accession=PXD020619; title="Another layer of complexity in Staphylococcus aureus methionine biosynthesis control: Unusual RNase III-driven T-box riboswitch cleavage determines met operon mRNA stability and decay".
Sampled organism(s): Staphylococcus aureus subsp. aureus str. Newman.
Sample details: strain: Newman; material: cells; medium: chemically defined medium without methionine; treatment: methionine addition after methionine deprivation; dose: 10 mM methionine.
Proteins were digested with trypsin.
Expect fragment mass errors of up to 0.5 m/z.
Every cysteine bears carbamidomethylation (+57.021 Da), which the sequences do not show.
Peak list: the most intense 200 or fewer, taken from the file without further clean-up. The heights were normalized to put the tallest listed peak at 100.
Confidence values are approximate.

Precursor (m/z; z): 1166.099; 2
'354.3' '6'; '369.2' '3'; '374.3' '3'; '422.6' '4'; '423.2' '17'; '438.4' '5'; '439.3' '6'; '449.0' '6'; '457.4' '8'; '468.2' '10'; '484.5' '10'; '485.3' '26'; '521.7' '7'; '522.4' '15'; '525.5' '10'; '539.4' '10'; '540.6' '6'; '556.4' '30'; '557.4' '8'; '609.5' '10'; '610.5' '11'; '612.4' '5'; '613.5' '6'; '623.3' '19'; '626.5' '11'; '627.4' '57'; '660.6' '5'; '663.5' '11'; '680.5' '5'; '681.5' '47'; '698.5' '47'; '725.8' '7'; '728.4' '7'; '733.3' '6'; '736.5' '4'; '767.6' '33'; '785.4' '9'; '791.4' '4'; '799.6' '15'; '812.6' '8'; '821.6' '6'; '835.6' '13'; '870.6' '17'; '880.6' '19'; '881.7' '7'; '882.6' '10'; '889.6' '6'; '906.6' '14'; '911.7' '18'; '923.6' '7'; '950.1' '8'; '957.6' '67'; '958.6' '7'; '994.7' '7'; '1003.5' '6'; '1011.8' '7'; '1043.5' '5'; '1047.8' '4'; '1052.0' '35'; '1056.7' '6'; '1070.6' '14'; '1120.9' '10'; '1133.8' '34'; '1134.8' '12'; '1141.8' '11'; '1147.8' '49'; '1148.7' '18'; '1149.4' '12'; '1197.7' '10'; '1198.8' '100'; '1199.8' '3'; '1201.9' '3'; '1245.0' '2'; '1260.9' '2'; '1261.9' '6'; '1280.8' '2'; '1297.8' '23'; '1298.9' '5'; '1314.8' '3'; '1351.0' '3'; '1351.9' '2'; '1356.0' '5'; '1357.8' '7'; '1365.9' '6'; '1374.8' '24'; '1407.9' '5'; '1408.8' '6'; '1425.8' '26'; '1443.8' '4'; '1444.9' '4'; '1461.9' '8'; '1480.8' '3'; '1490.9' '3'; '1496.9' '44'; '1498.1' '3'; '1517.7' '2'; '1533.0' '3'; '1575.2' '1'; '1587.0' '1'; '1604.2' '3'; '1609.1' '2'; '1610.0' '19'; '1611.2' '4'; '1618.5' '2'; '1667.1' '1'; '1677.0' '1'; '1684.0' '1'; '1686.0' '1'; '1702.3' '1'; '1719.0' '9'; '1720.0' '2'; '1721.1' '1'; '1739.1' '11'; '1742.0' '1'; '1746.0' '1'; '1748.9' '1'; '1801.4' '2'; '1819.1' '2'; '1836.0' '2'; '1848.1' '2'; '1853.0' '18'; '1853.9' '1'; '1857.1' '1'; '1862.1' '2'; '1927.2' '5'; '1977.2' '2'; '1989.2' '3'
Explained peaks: 484.5 -> y4; 613.5 -> y5 +E; 728.4 -> y6 +D; 799.6 -> y7 +A; 870.6 -> y8 +A; 957.6 -> y9 +S; 1070.6 -> y10 +I; 1141.8 -> y11 +A; 1198.8 -> y12 +G; 1297.8 -> y13 +V; 1425.8 -> y14 +Q; 1496.9 -> y15 +A; 1610.0 -> y16 +I; 1739.1 -> y17 +E; 1853.0 -> y18 +N; 1989.2 -> y19 +K(+8); 1052.0 -> y20(2+) +N; 835.6 -> b7; 906.6 -> b8 +A; 1133.8 -> b10 +QV; 1261.9 -> b12 +GA; 1374.8 -> b13 +I; 1461.9 -> b14 +S; 1533.0 -> b15 +A; 1719.0 -> b17 +AD; 1848.1 -> b18 +E; 1977.2 -> b19 +E; 1280.8 -> y13-NH3; 1407.9 -> y14-H2O; 1408.8 -> y14-NH3; 1836.0 -> y18-NH3; 889.6 -> b8-NH3; 1357.8 -> b13-NH3; 958.6 -> y9 13C; 1134.8 -> b10 13C; 1199.8 -> y12 13C; 1298.9 -> y13 13C; 1611.2 -> y16 13C; 1720.0 -> b17 13C; 1853.9 -> y18 13C
Peptide matches:
  VENK(+8)NEIAQVGAISAADEEIGR(+10)	near certain
PTMs: a heavy SILAC label on K4 and a heavy SILAC label on R22 | Molecular formula: C84[13C]12H161N23[15N]6O37 | Backbone bonds with an ion: 18 of 21 | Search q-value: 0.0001 | From protein: Chaperonin GroEL (groEL, A6QIM7) | Residues: 137-158 | Organism: Staphylococcus aureus | Order not shown by the fragments: V1-E2, I20-R22